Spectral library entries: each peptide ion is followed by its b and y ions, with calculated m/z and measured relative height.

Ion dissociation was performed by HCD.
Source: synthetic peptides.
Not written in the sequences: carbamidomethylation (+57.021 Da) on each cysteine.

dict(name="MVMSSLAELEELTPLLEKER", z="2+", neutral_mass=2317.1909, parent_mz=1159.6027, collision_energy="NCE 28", MZ=[175.119,231.116,304.162,362.157,432.257,449.189,536.221,561.299,649.305,674.383,720.342,835.454,849.384,884.520,891.996,935.512,962.469,979.028,985.568,1044.548,1091.511,1098.652,1220.554,1227.694,1333.638,1356.737,1434.685,1469.821,1598.864,1669.901], intensity=[12,12,8,5,17,7,5,15,12,10,15,7,27,100,8,7,15,17,61,27,12,36,15,41,10,44,5,29,17,12], ann=["y1","b2","y2","b3","y3","b4","b5","y4","b6","y5","b7","y14^2","b8","y7","y15^2","y16^2","b9","y17^2","y8","y18^2","b10","y9","b11","y10","b12","y11","b13","y12","y13","y14"])

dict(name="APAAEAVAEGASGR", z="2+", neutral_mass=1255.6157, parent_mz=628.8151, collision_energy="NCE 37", MZ=[169.097,175.119,232.140,240.134,311.171,319.172,324.159,390.210,440.214,447.231,511.251,576.274,593.297,610.320,647.311,746.379,817.416,946.459,1017.496,1088.533,1185.586], intensity=[100,12,4,99,25,7,2,5,33,53,12,24,4,4,76,50,62,45,44,42,2], ann=["b2","y1","y2","b3","b4","y3","y7^2","y4","b5","y5","b6","y6","y13^2","b7","y7","y8","y9","y10","y11","y12","y13"])

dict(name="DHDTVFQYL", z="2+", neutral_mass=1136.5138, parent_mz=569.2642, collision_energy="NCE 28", MZ=[132.102,253.093,295.165,358.156,368.120,422.185,469.168,568.236,715.305,843.363,1006.427], intensity=[21,8,59,6,5,6,16,61,49,100,18], ann=["y1","b2","y2","b6^2","b3","b7^2","b4","b5","b6","b7","b8"])

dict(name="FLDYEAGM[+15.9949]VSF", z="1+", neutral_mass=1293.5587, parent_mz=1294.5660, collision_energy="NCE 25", MZ=[261.160,352.187,376.187,499.222,539.250,556.244,627.281,668.293,739.330,756.323,796.351,919.387,943.387,1034.414,1042.455,1129.487], intensity=[4,4,11,11,3,10,29,19,33,12,33,12,92,8,100,37], ann=["b2","y3","b3","y4","b4","y5","y6","b5","b6","y7","b7","y8","b8","y9","b9","b10"])

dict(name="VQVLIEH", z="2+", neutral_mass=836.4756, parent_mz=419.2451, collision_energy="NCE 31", MZ=[156.077,228.134,256.147,285.119,327.203,398.203,511.287,610.356,738.414], intensity=[100,61,2,51,6,39,31,34,3], ann=["y1","b2","y4^2","y2","b3","y3","y4","y5","y6"])